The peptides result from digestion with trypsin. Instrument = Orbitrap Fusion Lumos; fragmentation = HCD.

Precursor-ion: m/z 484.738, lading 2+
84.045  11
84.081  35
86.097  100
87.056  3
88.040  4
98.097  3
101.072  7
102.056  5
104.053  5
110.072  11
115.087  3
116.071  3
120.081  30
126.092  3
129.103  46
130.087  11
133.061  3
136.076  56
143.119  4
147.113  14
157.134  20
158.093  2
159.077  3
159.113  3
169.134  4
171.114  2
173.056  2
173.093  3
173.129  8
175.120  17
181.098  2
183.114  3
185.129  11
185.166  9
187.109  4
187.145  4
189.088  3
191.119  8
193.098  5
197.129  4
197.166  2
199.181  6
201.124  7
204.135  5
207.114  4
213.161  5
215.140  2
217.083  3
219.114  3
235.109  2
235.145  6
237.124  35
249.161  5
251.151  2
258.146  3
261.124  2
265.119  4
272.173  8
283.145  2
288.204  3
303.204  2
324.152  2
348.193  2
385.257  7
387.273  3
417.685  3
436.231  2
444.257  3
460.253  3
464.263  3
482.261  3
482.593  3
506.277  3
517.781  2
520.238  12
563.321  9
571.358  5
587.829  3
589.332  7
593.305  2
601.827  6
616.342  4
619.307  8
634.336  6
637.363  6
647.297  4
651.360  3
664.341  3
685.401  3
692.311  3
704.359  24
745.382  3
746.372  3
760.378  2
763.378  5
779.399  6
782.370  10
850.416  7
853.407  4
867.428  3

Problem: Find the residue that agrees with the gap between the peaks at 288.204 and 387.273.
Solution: Here the gap is 99.069, a match for valine (V) with its residue mass of 99.068.

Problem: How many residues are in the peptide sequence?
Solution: Peptide length = 8 residues.

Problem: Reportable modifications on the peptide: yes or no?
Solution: No, none.

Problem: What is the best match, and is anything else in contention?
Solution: TYDSDVIR (near certain, 98%)

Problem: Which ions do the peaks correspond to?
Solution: immonium L/I = 86.10; immonium D = 88.04; immonium Y = 136.08; y1-NH3 = 158.09; y1 = 175.12; a2 = 237.12; b2 = 265.12; y2 = 288.20; y3 = 387.27; y5 = 589.33; y6 = 704.36; y7 = 867.43

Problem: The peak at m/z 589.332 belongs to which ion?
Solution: It is y5 at m/z 589.332: the last 5 residues (SDVIR), charge 1+.

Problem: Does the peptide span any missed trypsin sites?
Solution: None.

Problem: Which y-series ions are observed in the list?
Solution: y1, y2, y3, y5, y6 and y7.